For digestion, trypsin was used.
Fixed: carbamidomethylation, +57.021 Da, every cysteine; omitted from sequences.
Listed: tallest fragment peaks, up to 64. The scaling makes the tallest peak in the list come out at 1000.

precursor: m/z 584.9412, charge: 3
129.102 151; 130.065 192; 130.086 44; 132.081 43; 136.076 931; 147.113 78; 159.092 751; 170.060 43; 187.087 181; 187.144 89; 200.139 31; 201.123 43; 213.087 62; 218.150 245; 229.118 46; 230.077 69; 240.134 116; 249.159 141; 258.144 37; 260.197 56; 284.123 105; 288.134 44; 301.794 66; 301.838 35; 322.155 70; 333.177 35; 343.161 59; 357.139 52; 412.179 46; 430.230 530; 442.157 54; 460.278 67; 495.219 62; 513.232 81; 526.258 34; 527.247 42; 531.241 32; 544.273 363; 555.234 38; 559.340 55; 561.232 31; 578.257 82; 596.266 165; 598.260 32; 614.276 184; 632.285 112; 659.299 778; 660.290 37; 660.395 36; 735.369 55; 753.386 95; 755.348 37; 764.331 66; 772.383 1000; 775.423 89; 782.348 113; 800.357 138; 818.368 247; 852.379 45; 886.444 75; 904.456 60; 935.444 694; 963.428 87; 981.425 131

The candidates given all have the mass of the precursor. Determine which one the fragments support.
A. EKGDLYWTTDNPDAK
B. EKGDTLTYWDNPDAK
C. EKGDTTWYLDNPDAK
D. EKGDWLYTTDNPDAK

Best fit: C
The b and y ion matches total 7 for A, 8 for B, 13 for C and 7 for D.

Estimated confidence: 99%
Fragment annotation: 772.383 = y7, 136.076 = immonium Y, 659.299 = y6, 159.092 = immonium W, 935.444 = y8, 430.230 = y4, 544.273 = y5, 818.368 = b7, 218.150 = y2, 614.276 = b6-18, 596.266 = b10-18^2+, 129.102 = y1-18, 800.357 = b7-18, 981.425 = b8, 240.134 = b2-18, 632.285 = b6, 284.123 = internal-PDA, 963.428 = b8-18, 578.257 = internal-WYLD, 513.232 = b5-18, 147.113 = y1, 230.077 = internal-DN, 213.087 = internal-PD, 343.161 = internal-LDN, 442.157 = internal-DNPD, 229.118 = internal-LD, 412.179 = b4-18, 288.134 = internal-TW, 130.086 = y1-17, 201.123 = y2-17, 527.247 = y5-17, 258.144 = b2, 333.177 = y3, 526.258 = y5-18, 531.241 = b5, 200.139 = y2-18
Looks chimeric with: TIGHSVTGPEDTVAELK, charge 3, m/z 585.30; its peaks: 260.197 = y2, 460.278 = y4, 559.340 = y5, 660.395 = y6, 753.386 = b8, 775.423 = y7, 904.456 = y8